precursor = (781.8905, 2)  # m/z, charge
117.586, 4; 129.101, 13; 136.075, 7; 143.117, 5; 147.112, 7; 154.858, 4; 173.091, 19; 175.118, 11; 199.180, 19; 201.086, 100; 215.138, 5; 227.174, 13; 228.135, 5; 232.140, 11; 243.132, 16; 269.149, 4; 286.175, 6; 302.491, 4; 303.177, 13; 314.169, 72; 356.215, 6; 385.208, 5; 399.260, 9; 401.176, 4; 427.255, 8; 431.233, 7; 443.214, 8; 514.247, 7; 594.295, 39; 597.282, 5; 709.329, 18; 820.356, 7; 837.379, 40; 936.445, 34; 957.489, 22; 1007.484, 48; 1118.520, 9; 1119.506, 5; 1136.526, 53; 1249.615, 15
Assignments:
175.118  y1
232.140  y2
303.177  y3
431.233  y4
594.295  y5
709.329  y6
837.379  y7
936.445  y8
1007.484  y9
1136.526  y10
1249.615  y11
201.086  b2
314.169  b3
427.255  b4
820.356  y7-NH3
1118.520  y10-H2O
1119.506  y10-NH3
173.091  a2
286.175  a3
399.260  a4
199.180  LI-CO internal
215.138  EL-CO internal
227.174  LI internal
228.135  VQ internal
243.132  EL internal
356.215  ELI internal
136.075  imm Y
Sequence: AELIEAVQDYQAGR
Estimated probability: 99%
Modified residues: none
Molecular formula: C67H107N19O24
Error: -4.6 ppm
Matched intensity: 87%
Protein: Putative Quercetin 2,3-dioxygenase (NITMOv2_0011, A0A0K2G6A6)
Species: Nitrospira moscoviensis
Precursor neutral mass: 1561.766 Da
Order taken from the database: A1-E2

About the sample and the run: The specimen is from Nitrospira moscoviensis. Conditions of this sample: run type: fraction series; strain: M-1; genome: NZ_CP011801.1; material: cells; medium: NOB mineral salts medium with nitrite; setting: membrane bioreactor, steady state; extract: soluble protein fraction, high pH reversed-phase fractionated; fraction: high pH fraction 3. Digested with trypsin. Recorded on Q Exactive.